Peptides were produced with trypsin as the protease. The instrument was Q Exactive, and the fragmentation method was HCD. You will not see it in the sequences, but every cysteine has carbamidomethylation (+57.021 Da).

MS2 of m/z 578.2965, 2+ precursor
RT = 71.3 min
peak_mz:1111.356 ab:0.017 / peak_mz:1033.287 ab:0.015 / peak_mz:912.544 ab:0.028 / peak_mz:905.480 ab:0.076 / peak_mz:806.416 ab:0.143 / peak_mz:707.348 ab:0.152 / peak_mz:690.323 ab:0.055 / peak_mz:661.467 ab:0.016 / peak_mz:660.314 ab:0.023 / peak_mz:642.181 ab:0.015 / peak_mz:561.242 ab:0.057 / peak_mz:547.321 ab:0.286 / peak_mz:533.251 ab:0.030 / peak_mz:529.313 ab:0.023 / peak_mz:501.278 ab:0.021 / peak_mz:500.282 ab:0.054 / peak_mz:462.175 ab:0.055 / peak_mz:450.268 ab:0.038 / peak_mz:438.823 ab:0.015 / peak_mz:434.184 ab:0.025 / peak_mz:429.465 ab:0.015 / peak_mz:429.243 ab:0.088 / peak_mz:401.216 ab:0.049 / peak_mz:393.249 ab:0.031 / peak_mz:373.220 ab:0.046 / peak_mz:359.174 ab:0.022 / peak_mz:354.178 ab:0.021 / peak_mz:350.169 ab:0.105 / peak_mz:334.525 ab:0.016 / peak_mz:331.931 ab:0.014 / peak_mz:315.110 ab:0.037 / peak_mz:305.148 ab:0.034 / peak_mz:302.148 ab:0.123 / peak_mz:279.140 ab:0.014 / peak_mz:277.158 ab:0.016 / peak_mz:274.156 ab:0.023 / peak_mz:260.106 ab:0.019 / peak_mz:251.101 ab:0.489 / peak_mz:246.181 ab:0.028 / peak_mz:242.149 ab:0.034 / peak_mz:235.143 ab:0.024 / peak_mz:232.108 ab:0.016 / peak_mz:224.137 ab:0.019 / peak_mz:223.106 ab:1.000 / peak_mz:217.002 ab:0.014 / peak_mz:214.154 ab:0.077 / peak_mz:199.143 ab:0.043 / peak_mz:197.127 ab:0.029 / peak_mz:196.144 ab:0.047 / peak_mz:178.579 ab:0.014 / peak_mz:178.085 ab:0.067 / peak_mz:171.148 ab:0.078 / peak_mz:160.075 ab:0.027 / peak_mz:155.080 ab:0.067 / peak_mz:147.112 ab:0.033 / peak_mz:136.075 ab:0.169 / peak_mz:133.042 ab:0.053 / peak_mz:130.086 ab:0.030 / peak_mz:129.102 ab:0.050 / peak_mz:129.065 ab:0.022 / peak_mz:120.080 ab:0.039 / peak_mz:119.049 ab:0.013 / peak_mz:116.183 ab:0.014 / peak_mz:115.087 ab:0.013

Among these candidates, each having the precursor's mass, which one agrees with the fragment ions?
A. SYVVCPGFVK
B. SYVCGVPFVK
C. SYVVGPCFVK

A
b and y ions with a match: 11 for A, 7 for B and 9 for C.

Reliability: very strong, 99%
Peaks accounted for: 223.106 is a2; 251.101 is b2; 547.321 is y5; 136.075 is immonium Y; 707.348 is y6; 806.416 is y7; 302.148 is int. PGF; 350.169 is b3; 171.148 is int. VV-CO; 905.480 is y8; 155.080 is int. PG; 462.175 is int. CPGF; 690.323 is y6-NH3; 133.042 is immonium C(cam); 129.102 is y1-H2O; 401.216 is int. PGFV; 199.143 is int. VV; 120.080 is immonium F; 450.268 is y4; 315.110 is int. CPG; 147.112 is y1; 393.249 is y3; 130.086 is y1-NH3; 246.181 is y2; 359.174 is int. VVC; 354.178 is y6^2+; 260.106 is int. VC